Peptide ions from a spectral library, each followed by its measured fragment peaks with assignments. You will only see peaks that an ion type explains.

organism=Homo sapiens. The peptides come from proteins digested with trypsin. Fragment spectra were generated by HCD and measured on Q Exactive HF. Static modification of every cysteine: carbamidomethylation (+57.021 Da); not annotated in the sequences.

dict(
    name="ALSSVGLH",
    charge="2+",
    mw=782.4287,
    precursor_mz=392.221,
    mz=np.array([599.315, 581.304, 512.284, 425.250, 331.161, 326.182, 269.161, 244.128, 185.128, 157.133, 156.077]),
    intensity=np.array([21, 4, 6, 7, 8, 15, 7, 6, 16, 78, 100]),
    label=["y6", "y6-H2O", "y5", "y4", "int(SSVG)", "y3", "y2", "int(SVG)", "b2", "a2", "y1"]
)
Probability correct: 99%

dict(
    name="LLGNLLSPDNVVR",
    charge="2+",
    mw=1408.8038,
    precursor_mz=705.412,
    mz=np.array([1183.645, 1012.584, 899.496, 786.410, 699.378, 511.320, 487.298, 398.240, 381.214, 285.156, 227.176, 201.123, 199.180, 175.119, 172.072]),
    intensity=np.array([65, 22, 100, 91, 74, 9, 18, 26, 10, 37, 28, 13, 66, 22, 15]),
    label=["y11", "y9", "y8", "y7", "y6", "b5", "y4", "b4", "b4-NH3", "int(LGN)", "b2", "int(LS)", "a2", "y1", "int(GN)"]
)
Probability correct: 99%

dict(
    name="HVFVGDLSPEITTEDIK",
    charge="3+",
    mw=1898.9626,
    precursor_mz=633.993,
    mz=np.array([1045.540, 948.492, 855.437, 819.446, 768.404, 740.407, 706.362, 655.320, 540.289, 523.275, 483.271, 447.171, 384.201, 340.187, 260.197, 237.135, 227.103, 209.140, 201.124, 199.108, 173.128, 147.113, 130.086, 129.102, 120.081]),
    intensity=np.array([64, 30, 35, 74, 42, 18, 42, 100, 16, 57, 16, 25, 24, 19, 52, 60, 65, 45, 26, 42, 57, 35, 20, 25, 45]),
    label=["y9", "y8", "b8", "y7", "b7", "a7", "y6", "b6", "b5", "y9 2+", "b4", "int(TTED)", "b3", "int(PEI)", "y2", "b2", "int(PE)", "a2", "int(LS)", "int(PE-CO)", "int(LS-CO)", "y1", "y1-NH3", "y1-H2O", "imm. F"]
)
Probability correct: 99%